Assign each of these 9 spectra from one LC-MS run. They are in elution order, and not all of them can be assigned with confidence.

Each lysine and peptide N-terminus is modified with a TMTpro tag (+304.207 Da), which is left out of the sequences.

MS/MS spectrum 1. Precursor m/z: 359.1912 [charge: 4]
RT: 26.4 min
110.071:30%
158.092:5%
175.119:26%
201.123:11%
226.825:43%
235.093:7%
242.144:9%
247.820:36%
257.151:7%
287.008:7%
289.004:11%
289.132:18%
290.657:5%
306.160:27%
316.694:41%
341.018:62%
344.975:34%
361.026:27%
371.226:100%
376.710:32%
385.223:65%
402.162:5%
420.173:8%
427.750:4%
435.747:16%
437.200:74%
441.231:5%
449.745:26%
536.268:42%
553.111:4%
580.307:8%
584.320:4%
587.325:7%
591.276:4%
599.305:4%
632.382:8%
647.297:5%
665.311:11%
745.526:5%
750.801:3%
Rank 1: RGNHEVMMR - high, 99%
Elemental formula: C52[13C]7H101N19[15N]2O16S2
Theoretical neutral mass: 1432.7352 Da
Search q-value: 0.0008
What each peak is: y1 = 175.119, y2 = 306.160, y3 = 437.200, y4 = 536.268, y5 = 665.311, b3 = 632.382, b3++ = 316.694, b4++ = 385.223, b4+++ = 257.151, b5++ = 449.745, y1-NH3 = 158.092, y2-NH3 = 289.132, y3-NH3 = 420.173, y5-H2O = 647.297, b4-NH3++ = 376.710, b5-NH3++ = 441.231, imm. H = 110.071

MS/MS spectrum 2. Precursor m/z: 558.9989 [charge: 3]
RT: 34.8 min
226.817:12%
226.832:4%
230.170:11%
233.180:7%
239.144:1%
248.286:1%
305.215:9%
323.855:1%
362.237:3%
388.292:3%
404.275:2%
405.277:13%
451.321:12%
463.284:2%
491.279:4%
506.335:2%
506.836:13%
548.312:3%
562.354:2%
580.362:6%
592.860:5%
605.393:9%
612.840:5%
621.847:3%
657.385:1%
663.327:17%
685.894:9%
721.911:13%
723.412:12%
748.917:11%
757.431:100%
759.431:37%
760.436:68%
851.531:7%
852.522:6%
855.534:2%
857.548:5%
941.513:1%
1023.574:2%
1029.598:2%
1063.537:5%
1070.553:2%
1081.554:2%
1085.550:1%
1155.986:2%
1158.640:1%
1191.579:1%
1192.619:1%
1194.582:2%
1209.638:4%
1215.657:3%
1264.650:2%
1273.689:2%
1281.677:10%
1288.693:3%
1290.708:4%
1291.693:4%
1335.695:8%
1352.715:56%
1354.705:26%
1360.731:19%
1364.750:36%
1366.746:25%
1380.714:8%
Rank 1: GEGDKEK - fairly high, 90%
Elemental formula: C54[13C]21H126N12[15N]6O23
Theoretical neutral mass: 1673.9770 Da
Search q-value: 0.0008
What each peak is: y1 = 451.321, y2 = 580.362, y3++ = 506.836, y5++ = 592.860, y6++ = 657.385, b1 = 362.237, b2 = 491.279, b4 = 663.327, b6++ = 612.840, y2-H2O = 562.354, a2 = 463.284, intact tag = 305.215

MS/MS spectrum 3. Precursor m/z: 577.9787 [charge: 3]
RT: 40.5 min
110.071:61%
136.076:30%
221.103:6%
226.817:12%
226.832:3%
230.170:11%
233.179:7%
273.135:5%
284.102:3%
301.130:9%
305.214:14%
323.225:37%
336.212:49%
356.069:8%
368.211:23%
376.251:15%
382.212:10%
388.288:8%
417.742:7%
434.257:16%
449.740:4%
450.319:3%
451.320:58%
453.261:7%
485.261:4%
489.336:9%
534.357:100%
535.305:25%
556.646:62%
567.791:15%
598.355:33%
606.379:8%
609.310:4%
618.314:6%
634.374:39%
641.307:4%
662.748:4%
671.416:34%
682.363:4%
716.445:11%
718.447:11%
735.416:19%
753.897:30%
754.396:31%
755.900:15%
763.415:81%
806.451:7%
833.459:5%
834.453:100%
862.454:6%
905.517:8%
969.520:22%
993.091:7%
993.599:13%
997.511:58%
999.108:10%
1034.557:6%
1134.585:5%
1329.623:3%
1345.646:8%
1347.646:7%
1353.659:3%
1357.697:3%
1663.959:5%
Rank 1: ETVEAYHM[Oxidation]K - high, 99%
Elemental formula: C64[13C]14H124N14[15N]4O23S
Theoretical neutral mass: 1730.9159 Da
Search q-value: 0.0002
What each peak is: y1 = 451.320, y2 = 598.355, y3 = 735.416, y3++ = 368.211, y4++ = 449.740, y5 = 969.520, y5++ = 485.261, b1 = 434.257, b2 = 535.305, b3 = 634.374, b4 = 763.415, b5 = 834.453, b6 = 997.511, b7 = 1134.585, b7++ = 567.791, b8++ = 641.307, y2-CH4SO = 534.357, y3-CH4SO = 671.416, y3-CH4SO++ = 336.212, y4-CH4SO++ = 417.742, y5-CH4SO = 905.517, y5-CH4SO++ = 453.261, y6-CH4SO = 1034.557, a3 = 606.379, prec-CH4SO+++ = 556.646, internal YH-CO = 273.135, internal YH = 301.130, imm. H = 110.071, imm. Y = 136.076, intact tag = 305.214

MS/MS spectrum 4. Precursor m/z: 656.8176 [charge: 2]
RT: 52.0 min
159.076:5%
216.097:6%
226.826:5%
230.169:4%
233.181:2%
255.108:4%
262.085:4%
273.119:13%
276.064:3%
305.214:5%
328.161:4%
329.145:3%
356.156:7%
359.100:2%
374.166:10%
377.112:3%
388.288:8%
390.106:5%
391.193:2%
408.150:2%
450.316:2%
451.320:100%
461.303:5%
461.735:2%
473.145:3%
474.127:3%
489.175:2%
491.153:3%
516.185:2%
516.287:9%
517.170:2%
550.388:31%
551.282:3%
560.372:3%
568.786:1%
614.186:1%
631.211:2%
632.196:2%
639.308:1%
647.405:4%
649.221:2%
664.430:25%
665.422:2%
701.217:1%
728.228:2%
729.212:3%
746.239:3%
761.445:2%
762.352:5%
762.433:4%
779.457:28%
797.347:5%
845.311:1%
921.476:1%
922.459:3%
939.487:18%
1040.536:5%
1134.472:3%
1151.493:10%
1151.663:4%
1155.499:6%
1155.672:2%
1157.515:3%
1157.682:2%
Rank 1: MDMDLNNR - medium, 80%
What each peak is: y4 = 516.287, y6 = 762.352, b2 = 551.282, b4 = 797.347, intact tag = 305.214

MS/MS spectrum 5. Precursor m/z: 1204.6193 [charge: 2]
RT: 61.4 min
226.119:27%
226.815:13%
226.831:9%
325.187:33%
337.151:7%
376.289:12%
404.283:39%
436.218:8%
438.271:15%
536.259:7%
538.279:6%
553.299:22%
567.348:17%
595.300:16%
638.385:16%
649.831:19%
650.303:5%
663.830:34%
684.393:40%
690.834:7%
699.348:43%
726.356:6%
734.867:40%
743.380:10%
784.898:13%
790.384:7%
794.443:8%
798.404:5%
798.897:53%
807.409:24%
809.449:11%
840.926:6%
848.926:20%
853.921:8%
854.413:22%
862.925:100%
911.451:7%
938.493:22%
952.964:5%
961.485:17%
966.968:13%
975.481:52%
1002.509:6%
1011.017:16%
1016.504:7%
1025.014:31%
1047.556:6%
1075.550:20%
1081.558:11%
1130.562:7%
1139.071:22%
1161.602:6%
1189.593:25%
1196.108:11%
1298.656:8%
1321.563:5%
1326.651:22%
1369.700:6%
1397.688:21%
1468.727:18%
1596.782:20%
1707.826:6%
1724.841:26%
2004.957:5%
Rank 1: VYAGNEHNHAAQQPQVLDI - high, 99%
Elemental formula: C99[13C]7H163N29[15N]2O33
Theoretical neutral mass: 2407.2205 Da
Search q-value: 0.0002
What each peak is: y6 = 684.393, y18 = 2004.957, b1 = 404.283, b2 = 567.348, b3 = 638.385, b5 = 809.449, b6 = 938.493, b7 = 1075.550, b8 = 1189.593, b9 = 1326.651, b9++ = 663.830, b10 = 1397.688, b10++ = 699.348, b11 = 1468.727, b11++ = 734.867, b12 = 1596.782, b12++ = 798.897, b13 = 1724.841, b13++ = 862.925, b14++ = 911.451, b15++ = 975.481, b16++ = 1025.014, b17++ = 1081.558, b18++ = 1139.071, y7-H2O = 794.443, b10-NH3++ = 690.834, b11-NH3++ = 726.356, b12-NH3++ = 790.384, b13-NH3 = 1707.826, b13-H2O++ = 853.921, b13-NH3++ = 854.413, b15-NH3++ = 966.968, b16-NH3++ = 1016.504, b18-NH3++ = 1130.562, a1 = 376.289, a7 = 1047.556, a8 = 1161.602, a9 = 1298.656, a10 = 1369.700, prec-NH3++ = 1196.108, internal QP = 226.119, internal PQV = 325.187, internal PQVL = 438.271, internal PQVLD = 553.299

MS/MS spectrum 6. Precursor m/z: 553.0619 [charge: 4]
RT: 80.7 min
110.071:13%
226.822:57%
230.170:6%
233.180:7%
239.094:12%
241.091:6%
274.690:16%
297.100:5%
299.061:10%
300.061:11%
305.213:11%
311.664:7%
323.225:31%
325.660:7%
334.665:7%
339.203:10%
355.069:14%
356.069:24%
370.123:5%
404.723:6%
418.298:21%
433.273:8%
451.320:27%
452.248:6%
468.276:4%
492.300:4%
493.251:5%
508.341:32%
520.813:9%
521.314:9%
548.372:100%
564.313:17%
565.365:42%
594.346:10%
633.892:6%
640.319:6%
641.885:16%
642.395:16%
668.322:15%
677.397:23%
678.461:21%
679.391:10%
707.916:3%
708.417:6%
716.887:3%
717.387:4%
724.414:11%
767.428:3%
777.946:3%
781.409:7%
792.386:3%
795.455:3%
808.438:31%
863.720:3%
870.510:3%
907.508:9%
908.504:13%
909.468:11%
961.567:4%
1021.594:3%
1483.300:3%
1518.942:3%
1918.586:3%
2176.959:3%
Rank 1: M[Oxidation]DTLAGIFGIGQHPK - high, 99%
Elemental formula: C87[13C]14H163N21[15N]4O27S
Theoretical neutral mass: 2208.2222 Da
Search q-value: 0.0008
What each peak is: y1 = 451.320, y2 = 548.372, y2++ = 274.690, y5 = 870.510, y6++ = 492.300, y7++ = 520.813, y8++ = 594.346, y10++ = 679.391, b1 = 452.248, b3 = 668.322, b4 = 781.409, b6 = 909.468, imm. H = 110.071, intact tag = 305.213, y7++ isotope = 521.314

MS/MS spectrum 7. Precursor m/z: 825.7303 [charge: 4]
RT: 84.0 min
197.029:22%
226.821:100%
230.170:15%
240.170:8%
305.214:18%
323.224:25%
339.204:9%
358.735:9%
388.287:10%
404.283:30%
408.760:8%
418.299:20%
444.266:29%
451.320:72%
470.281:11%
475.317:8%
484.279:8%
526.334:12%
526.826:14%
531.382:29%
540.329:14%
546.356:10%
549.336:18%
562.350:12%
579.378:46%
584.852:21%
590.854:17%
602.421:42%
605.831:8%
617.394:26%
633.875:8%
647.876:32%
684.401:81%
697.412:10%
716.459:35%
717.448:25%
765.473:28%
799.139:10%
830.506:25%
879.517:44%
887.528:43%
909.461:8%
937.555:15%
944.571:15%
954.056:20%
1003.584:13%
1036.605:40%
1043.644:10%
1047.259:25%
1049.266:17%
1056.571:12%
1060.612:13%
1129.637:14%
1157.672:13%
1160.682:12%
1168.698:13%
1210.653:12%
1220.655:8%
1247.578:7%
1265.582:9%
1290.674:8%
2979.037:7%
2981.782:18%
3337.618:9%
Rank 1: AVLEVAGVHNVLAKAYGSTNPINVVR - fairly high, 85%
Elemental formula: C136[13C]14H249N37[15N]4O41
Theoretical neutral mass: 3298.9011 Da
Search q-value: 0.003
What each peak is: y10 = 1056.571, y12 = 1290.674, y15++ = 954.056, y16++ = 1003.584, y17++ = 1060.612, b2 = 475.317, b4 = 717.448, b7 = 944.571, b8 = 1043.644, b9++ = 590.854, b10++ = 647.876, b11++ = 697.412, intact tag = 305.214

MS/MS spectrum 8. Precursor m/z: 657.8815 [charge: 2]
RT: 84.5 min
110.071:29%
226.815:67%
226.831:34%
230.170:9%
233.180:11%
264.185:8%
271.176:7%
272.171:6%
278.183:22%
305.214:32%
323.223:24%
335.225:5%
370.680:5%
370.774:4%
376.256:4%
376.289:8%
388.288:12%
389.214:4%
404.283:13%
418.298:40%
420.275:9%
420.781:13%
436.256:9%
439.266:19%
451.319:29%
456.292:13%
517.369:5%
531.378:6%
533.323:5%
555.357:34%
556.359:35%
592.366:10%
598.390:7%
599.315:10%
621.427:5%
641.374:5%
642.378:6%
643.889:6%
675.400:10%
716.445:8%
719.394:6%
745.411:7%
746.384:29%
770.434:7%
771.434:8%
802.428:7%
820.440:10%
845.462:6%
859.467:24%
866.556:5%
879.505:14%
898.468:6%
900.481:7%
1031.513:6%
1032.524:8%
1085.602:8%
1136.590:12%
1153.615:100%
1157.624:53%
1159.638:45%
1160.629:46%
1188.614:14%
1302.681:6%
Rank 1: MYFLPAIR - fairly high, 90%
Elemental formula: C57[13C]7H100N12[15N]2O13S
Theoretical neutral mass: 1313.7491 Da
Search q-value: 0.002
What each peak is: y4 = 456.292, y6 = 716.445, y7 = 879.505, b1 = 436.256, b2 = 599.315, b3 = 746.384, b4 = 859.467, y2-NH3 = 271.176, y4-NH3 = 439.266, intact tag = 305.214

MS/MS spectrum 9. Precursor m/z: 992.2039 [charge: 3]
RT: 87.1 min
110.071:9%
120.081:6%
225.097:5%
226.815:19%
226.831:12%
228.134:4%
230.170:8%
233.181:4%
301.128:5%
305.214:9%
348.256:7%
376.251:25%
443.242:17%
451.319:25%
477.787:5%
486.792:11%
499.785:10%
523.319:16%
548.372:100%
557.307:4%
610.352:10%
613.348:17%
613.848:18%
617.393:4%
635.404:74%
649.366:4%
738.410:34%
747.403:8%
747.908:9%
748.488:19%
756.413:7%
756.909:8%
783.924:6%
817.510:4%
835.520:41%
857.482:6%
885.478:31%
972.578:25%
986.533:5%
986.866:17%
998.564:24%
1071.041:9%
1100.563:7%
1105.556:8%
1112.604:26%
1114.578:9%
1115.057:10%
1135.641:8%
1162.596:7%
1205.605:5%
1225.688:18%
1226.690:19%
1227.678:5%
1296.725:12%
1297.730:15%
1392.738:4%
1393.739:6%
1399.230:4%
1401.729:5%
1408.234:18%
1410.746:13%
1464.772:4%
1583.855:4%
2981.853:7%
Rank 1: AFSQFLNLANTAEQYHSISPK - high, 99%
Elemental formula: C123[13C]14H210N30[15N]4O39
Theoretical neutral mass: 2973.5846 Da
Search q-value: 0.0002
What each peak is: y1 = 451.319, y2 = 548.372, y3 = 635.404, y4 = 748.488, y5 = 835.520, y6 = 972.578, y6++ = 486.792, y7 = 1135.641, y9 = 1392.738, b1 = 376.251, b2 = 523.319, b3 = 610.352, b4 = 738.410, b5 = 885.478, b6 = 998.564, b7 = 1112.604, b8 = 1225.688, b9 = 1296.725, y3-H2O = 617.393, y5-H2O = 817.510, y6-H2O++ = 477.787, b10-NH3 = 1393.739, b19-NH3++ = 1205.605, a1 = 348.256, a5 = 857.482, prec-NH3+++ = 986.533, internal HS = 225.097, internal LN = 228.134, internal YH = 301.128, imm. H = 110.071, imm. F = 120.081, intact tag = 305.214, prec-NH3+++ isotope = 986.866, b8 isotope = 1226.690, b9 isotope = 1297.730

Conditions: The enzyme used for digestion was trypsin. Spectrometer: Orbitrap Fusion Lumos.